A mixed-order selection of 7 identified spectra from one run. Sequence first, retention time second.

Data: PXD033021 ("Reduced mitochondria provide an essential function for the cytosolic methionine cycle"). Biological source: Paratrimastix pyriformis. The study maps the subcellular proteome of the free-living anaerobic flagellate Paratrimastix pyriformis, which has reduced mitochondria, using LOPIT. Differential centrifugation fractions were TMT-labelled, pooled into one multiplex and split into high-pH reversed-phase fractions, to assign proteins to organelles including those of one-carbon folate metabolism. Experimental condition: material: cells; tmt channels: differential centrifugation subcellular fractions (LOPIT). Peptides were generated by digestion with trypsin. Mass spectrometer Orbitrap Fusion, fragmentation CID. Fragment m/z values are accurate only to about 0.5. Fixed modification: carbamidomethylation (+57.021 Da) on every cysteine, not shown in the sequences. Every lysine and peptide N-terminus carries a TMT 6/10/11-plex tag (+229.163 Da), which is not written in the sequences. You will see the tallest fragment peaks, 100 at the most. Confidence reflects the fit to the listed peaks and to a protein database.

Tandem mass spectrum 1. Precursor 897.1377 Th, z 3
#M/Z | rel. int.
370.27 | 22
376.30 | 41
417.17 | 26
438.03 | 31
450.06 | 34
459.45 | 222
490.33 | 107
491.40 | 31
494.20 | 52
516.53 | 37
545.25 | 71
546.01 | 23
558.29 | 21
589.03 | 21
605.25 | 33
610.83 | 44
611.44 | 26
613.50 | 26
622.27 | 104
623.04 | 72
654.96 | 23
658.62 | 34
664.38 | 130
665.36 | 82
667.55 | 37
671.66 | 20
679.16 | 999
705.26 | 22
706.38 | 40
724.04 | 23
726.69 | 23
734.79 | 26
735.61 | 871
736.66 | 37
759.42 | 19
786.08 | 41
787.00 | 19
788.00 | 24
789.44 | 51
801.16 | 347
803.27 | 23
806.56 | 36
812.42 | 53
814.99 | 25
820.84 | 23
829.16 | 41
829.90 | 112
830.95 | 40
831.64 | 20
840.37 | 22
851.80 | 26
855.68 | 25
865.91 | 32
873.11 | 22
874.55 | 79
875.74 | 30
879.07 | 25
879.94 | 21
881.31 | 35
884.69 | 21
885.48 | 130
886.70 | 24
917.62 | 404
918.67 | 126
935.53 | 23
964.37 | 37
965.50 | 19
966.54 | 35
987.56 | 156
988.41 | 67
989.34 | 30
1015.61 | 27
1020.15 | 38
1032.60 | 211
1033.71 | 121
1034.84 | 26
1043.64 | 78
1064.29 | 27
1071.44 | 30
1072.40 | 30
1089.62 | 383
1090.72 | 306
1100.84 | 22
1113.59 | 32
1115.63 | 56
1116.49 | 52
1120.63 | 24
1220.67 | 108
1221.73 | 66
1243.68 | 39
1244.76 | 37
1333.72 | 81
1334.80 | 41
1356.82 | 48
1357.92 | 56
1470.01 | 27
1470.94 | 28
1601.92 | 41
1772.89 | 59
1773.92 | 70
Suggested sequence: TEGM(ox)PLLQQILMGDPNTDGGK
Assignment confidence: 0.99
Fragment annotation: 376.30 [y1] | 490.33 [y3] | 706.38 [y5] | 917.62 [y7] | 459.45 [y7^2+] | 1032.60 [y8] | 1089.62 [y9] | 1220.67 [y10] | 610.83 [y10^2+] | 1333.72 [y11] | 667.55 [y11^2+] | 724.04 [y12^2+] | 788.00 [y13^2+] | 664.38 [b4] | 874.55 [b6] | 987.56 [b7] | 1243.68 [b9] | 622.27 [b9^2+] | 1356.82 [b10] | 679.16 [b10^2+] | 1470.01 [b11] | 735.61 [b11^2+] | 801.16 [b12^2+] | 829.90 [b13^2+] | 1772.89 [b14] | 935.53 [b15^2+] | 1015.61 [y8-NH3] | 491.40 [y3 isotope] | 875.74 [b6 isotope] | 918.67 [y7 isotope] | 988.41 [b7 isotope] | 1033.71 [y8 isotope] | 1090.72 [y9 isotope] | 1221.73 [y10 isotope] | 1244.76 [b9 isotope] | 1334.80 [y11 isotope] | 1470.94 [b11 isotope] | 1773.92 [b14 isotope]
RT (min): 139.1

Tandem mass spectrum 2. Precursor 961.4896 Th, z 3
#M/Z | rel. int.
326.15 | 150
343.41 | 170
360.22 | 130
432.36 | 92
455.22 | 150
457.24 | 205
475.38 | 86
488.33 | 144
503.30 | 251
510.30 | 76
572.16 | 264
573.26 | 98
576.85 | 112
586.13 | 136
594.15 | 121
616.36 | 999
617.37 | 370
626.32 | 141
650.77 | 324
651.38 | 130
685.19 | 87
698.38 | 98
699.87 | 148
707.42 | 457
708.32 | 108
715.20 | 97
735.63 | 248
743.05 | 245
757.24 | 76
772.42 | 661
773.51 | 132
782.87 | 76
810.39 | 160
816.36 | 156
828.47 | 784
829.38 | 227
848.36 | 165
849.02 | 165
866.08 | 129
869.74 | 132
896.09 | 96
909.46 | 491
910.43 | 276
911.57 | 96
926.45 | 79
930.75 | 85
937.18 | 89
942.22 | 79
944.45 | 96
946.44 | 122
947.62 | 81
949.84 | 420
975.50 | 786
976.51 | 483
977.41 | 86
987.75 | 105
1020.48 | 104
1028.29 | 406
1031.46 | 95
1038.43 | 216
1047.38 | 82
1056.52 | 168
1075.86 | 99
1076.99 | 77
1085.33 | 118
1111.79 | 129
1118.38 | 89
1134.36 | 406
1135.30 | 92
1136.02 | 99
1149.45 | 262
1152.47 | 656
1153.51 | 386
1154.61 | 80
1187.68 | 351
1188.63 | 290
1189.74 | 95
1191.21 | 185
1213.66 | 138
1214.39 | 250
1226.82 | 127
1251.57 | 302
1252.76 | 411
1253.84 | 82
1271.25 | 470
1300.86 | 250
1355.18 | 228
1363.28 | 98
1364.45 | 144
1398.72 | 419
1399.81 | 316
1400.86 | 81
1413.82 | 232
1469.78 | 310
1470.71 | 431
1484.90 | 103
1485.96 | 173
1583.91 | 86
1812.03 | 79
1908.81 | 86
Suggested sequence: TTALPDFPDLLAFVNEHGEENPAR
Assignment confidence: 0.99
Fragment annotation: 343.41 [y3] | 457.24 [y4] | 586.13 [y5] | 715.20 [y6] | 772.42 [y7] | 909.46 [y8] | 455.22 [y8^2+] | 1038.43 [y9] | 1152.47 [y10] | 576.85 [y10^2+] | 1251.57 [y11] | 626.32 [y11^2+] | 1398.72 [y12] | 699.87 [y12^2+] | 1469.78 [y13] | 735.63 [y13^2+] | 848.36 [y15^2+] | 1028.29 [y18^2+] | 1134.36 [y20^2+] | 432.36 [b2] | 503.30 [b3] | 616.36 [b4] | 828.47 [b6] | 975.50 [b7] | 1187.68 [b9] | 1300.86 [b10] | 1413.82 [b11] | 1484.90 [b12] | 743.05 [b12^2+] | 816.36 [b13^2+] | 866.08 [b14^2+] | 987.75 [b16^2+] | 1056.52 [b17^2+] | 1149.45 [b19^2+] | 1213.66 [b20^2+] | 326.15 [y3-NH3] | 1020.48 [y9-H2O] | 782.87 [y14-H2O^2+] | 810.39 [b6-H2O] | 475.38 [a3] | 617.37 [b4 isotope] | 773.51 [y7 isotope] | 829.38 [b6 isotope] | 910.43 [y8 isotope] | 976.51 [b7 isotope] | 1153.51 [y10 isotope] | 1188.63 [b9 isotope] | 1399.81 [y12 isotope]
RT (min): 154.9

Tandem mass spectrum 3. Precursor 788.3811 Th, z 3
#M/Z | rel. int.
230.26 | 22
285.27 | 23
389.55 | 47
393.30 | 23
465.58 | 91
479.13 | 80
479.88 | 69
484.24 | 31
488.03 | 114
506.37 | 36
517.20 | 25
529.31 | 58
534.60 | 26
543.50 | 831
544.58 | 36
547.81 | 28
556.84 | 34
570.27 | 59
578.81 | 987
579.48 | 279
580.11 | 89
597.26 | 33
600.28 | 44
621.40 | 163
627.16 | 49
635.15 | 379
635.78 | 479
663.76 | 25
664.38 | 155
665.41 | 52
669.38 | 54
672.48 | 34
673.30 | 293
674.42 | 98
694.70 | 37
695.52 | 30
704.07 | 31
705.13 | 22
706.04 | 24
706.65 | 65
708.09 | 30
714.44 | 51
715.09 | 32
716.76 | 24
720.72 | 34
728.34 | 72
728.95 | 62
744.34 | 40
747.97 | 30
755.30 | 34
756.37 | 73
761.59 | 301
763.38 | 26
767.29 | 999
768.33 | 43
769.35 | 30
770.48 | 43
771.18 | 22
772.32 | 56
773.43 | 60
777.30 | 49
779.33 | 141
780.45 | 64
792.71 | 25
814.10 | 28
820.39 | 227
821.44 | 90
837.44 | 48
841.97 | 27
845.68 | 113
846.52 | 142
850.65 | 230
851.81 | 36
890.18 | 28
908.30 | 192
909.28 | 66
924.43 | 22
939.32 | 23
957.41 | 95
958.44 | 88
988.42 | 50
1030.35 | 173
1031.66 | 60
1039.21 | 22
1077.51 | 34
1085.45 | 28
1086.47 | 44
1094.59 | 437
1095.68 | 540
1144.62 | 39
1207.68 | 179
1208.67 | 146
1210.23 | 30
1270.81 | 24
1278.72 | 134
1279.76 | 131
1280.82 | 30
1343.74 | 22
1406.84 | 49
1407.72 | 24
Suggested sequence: ENAEFHQAIWEDM(ox)QTLR
Assignment confidence: 0.99
Fragment annotation: 517.20 [y4] | 664.38 [y5] | 779.33 [y6] | 908.30 [y7] | 1094.59 [y8] | 547.81 [y8^2+] | 1207.68 [y9] | 1278.72 [y10] | 704.07 [y11^2+] | 845.68 [y13^2+] | 673.30 [b4] | 820.39 [b5] | 957.41 [b6] | 479.13 [b6^2+] | 1085.45 [b7] | 543.50 [b7^2+] | 578.81 [b8^2+] | 635.78 [b9^2+] | 728.34 [b10^2+] | 850.65 [b12^2+] | 665.41 [y5 isotope] | 674.42 [b4 isotope] | 780.45 [y6 isotope] | 821.44 [b5 isotope] | 909.28 [y7 isotope] | 1208.67 [y9 isotope] | 1279.76 [y10 isotope]
RT (min): 90.4

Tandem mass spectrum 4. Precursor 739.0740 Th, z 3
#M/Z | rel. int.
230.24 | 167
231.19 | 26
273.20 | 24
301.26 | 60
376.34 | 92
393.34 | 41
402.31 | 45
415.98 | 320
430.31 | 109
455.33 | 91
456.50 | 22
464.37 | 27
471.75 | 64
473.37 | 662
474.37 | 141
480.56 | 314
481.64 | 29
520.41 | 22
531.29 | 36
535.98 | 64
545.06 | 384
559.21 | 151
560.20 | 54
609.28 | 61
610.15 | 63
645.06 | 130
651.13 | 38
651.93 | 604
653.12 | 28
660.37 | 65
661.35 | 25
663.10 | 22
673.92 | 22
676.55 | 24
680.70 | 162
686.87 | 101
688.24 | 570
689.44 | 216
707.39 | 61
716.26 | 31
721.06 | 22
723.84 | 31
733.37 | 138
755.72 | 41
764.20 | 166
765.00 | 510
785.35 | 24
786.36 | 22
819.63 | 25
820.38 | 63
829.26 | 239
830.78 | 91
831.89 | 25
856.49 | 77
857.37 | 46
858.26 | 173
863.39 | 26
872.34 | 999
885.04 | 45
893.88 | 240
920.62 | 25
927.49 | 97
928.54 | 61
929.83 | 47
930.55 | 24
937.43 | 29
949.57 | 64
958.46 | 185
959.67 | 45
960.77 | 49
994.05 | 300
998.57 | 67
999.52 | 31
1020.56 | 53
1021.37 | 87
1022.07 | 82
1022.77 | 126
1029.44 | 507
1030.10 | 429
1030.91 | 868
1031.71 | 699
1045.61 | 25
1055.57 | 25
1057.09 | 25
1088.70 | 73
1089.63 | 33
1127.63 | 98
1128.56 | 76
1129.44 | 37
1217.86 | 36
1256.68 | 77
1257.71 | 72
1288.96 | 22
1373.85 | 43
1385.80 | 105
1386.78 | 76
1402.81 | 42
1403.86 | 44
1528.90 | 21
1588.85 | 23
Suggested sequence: AEEEPAAAEEEKPK
Assignment confidence: 0.99
Fragment annotation: 376.34 [y1] | 473.37 [y2] | 830.78 [y3] | 415.98 [y3^2+] | 480.56 [y4^2+] | 1088.70 [y5] | 545.06 [y5^2+] | 645.06 [y7^2+] | 680.70 [y8^2+] | 764.20 [y10^2+] | 829.26 [y11^2+] | 893.88 [y12^2+] | 958.46 [y13^2+] | 301.26 [b1] | 559.21 [b3] | 688.24 [b4] | 785.35 [b5] | 856.49 [b6] | 927.49 [b7] | 464.37 [b7^2+] | 998.57 [b8] | 1127.63 [b9] | 1256.68 [b10] | 1385.80 [b11] | 872.34 [b12^2+] | 920.62 [b13^2+] | 273.20 [a1] | 531.29 [a3] | 430.31 [b2 or y7^3+] | 455.33 [b7-H2O^2+ or y2-H2O] | 733.37 [parent-H2O^3+] | 474.37 [y2 isotope] | 560.20 [b3 isotope] | 831.89 [y3 isotope] | 857.37 [b6 isotope] | 928.54 [b7 isotope] | 999.52 [b8 isotope] | 1089.63 [y5 isotope] | 1128.56 [b9 isotope] | 1257.71 [b10 isotope] | 1386.78 [b11 isotope]
RT (min): 61.8

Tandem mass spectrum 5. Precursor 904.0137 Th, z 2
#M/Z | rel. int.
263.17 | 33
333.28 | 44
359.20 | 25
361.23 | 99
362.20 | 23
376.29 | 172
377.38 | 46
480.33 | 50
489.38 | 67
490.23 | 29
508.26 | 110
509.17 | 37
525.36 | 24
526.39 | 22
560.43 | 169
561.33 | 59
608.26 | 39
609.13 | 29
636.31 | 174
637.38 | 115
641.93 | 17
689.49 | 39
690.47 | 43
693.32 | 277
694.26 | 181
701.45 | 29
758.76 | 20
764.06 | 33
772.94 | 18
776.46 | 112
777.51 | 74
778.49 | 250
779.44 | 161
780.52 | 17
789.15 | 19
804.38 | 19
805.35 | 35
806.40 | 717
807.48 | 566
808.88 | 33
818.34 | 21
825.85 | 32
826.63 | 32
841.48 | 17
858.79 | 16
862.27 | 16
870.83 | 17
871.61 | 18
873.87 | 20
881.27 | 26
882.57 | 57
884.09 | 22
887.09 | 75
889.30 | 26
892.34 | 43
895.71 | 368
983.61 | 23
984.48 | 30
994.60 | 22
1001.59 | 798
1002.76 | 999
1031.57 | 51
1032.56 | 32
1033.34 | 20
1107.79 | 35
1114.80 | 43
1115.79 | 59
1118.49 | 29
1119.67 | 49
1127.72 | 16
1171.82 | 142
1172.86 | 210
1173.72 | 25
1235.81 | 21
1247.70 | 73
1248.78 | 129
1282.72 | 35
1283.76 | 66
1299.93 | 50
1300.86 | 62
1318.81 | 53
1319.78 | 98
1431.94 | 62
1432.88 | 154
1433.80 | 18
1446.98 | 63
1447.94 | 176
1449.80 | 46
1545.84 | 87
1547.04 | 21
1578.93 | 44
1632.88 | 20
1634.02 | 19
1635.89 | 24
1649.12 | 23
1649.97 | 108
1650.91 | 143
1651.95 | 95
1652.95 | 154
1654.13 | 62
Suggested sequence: MFQGLPQSEALK
Assignment confidence: 0.99
Fragment annotation: 376.29 [y1] | 489.38 [y2] | 560.43 [y3] | 689.49 [y4] | 776.46 [y5] | 1001.59 [y7] | 1114.80 [y8] | 1171.82 [y9] | 361.23 [b1] | 508.26 [b2] | 636.31 [b3] | 693.32 [b4] | 806.40 [b5] | 1031.57 [b7] | 1118.49 [b8] | 1247.70 [b9] | 1318.81 [b10] | 359.20 [y1-NH3] | 983.61 [y7-H2O] | 984.48 [y7-NH3] | 1282.72 [y10-NH3] | 333.28 [a1] | 480.33 [a2] | 608.26 [a3] | 778.49 [a5] | 362.20 [b1 isotope] | 377.38 [y1 isotope] | 509.17 [b2 isotope] | 561.33 [y3 isotope] | 777.51 [y5 isotope] | 1032.56 [b7 isotope]
RT (min): 112.7

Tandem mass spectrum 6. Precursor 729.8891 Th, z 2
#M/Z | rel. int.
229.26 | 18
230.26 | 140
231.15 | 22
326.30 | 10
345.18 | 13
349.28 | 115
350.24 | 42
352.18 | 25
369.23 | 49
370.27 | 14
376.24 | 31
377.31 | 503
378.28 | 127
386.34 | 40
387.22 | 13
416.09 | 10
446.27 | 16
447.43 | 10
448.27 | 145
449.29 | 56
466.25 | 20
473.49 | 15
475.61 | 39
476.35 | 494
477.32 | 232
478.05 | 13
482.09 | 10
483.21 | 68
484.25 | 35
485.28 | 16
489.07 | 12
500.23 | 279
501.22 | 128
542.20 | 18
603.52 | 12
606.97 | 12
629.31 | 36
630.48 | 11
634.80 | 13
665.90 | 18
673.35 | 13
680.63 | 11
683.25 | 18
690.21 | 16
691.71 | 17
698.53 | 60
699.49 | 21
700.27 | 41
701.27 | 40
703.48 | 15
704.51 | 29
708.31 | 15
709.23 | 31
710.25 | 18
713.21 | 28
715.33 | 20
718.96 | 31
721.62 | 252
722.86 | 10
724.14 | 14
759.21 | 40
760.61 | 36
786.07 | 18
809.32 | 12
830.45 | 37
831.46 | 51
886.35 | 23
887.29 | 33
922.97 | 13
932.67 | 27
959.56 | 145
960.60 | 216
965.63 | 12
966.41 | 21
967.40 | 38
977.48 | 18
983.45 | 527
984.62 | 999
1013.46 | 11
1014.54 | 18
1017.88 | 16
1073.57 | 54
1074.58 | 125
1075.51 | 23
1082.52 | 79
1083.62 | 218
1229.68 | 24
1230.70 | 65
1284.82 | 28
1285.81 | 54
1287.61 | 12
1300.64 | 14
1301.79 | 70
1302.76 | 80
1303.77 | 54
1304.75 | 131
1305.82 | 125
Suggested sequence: FVPWAENPNR
Assignment confidence: 0.99
Fragment annotation: 386.34 [y3] | 500.23 [y4] | 629.31 [y5] | 700.27 [y6] | 886.35 [y7] | 983.45 [y8] | 1082.52 [y9] | 377.31 [b1] | 476.35 [b2] | 830.45 [b5] | 959.56 [b6] | 1073.57 [b7] | 369.23 [y3-NH3] | 966.41 [y8-NH3] | 349.28 [a1] | 448.27 [a2] | 370.27 [y3-NH3 isotope] | 378.28 [b1 isotope] | 387.22 [y3 isotope] | 630.48 [y5 isotope]
RT (min): 102.0

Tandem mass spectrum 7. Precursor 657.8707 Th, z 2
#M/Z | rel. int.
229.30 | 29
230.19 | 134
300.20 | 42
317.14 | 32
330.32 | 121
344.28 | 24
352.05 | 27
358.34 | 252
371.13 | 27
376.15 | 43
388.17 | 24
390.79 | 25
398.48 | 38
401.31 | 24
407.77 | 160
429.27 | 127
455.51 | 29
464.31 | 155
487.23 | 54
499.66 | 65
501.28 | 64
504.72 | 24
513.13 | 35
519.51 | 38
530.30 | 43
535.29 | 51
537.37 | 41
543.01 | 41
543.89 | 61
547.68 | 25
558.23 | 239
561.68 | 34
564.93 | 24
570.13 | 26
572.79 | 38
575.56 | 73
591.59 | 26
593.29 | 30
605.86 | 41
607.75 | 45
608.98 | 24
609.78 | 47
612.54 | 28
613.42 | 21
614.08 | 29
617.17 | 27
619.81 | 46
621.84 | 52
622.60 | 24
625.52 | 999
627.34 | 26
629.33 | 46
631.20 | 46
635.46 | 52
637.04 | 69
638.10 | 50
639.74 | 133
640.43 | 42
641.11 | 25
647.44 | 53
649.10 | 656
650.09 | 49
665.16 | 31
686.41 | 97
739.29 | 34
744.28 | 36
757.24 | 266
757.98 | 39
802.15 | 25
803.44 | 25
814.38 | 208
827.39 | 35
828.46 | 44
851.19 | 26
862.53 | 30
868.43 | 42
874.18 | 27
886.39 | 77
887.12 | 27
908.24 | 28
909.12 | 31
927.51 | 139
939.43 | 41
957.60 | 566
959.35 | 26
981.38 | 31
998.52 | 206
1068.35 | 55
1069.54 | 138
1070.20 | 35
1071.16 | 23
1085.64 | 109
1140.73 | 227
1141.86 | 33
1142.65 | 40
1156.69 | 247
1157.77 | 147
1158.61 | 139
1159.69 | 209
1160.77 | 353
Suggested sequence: QAEQQLAAAR
Assignment confidence: 0.99
Fragment annotation: 317.14 [y3] | 388.17 [y4] | 501.28 [y5] | 629.33 [y6] | 757.24 [y7] | 886.39 [y8] | 957.60 [y9] | 358.34 [b1] | 429.27 [b2] | 558.23 [b3] | 686.41 [b4] | 814.38 [b5] | 927.51 [b6] | 998.52 [b7] | 1069.54 [b8] | 1140.73 [b9] | 300.20 [y3-NH3] | 868.43 [y8-H2O] | 330.32 [a1] | 401.31 [a2] | 530.30 [a3] | 649.10 [parent-H2O^2+] | 1141.86 [b9 isotope]
RT (min): 48.1